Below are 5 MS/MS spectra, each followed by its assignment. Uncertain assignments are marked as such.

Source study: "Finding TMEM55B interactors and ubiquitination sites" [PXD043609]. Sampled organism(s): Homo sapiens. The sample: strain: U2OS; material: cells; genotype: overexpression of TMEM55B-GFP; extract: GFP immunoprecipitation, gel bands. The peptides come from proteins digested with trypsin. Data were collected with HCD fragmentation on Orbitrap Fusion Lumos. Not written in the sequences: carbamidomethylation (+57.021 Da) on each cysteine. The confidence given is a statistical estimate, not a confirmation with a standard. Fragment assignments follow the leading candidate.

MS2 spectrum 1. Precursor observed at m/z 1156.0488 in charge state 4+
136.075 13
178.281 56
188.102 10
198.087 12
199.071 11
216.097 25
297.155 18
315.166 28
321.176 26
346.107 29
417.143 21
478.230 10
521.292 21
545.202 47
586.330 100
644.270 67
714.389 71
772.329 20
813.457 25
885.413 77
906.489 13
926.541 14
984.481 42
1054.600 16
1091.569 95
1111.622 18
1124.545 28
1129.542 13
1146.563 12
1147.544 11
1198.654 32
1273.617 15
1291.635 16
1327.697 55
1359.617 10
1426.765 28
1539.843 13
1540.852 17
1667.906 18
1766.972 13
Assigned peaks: none made
ID: no reliable match

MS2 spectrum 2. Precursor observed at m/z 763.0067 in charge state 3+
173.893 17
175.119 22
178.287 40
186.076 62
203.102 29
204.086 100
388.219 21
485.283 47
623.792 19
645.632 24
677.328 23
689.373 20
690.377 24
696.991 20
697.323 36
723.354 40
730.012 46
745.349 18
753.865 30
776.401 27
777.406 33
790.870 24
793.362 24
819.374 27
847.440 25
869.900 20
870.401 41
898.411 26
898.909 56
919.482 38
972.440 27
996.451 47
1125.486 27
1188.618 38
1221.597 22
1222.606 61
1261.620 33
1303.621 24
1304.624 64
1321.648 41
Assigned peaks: none made
ID: unidentified

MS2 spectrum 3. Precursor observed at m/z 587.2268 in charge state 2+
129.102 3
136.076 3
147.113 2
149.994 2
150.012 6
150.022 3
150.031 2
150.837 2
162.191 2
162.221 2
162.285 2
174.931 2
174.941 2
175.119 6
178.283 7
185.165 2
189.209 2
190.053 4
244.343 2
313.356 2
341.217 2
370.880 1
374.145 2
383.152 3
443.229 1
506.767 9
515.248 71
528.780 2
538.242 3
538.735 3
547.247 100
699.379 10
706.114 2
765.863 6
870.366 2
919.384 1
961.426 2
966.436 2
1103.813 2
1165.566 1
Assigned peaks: none made
ID: not identified

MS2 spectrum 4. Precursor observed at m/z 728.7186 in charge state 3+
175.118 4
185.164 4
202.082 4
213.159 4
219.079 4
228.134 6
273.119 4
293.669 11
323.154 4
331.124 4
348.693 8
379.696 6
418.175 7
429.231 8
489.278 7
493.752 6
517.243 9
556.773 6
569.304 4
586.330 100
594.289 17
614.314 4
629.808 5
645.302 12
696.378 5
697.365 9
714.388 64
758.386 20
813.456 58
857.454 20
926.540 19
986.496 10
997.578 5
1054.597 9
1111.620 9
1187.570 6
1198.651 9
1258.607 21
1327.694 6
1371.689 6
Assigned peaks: none made
ID: not identified

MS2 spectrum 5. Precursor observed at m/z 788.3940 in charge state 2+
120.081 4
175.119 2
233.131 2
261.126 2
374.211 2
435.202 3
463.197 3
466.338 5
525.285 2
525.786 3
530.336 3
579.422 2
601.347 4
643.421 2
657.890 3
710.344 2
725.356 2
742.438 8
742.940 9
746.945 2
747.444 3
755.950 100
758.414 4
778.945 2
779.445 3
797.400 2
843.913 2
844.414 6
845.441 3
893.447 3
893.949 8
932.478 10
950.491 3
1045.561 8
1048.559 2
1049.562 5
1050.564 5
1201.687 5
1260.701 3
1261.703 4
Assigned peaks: none made
ID: no confident match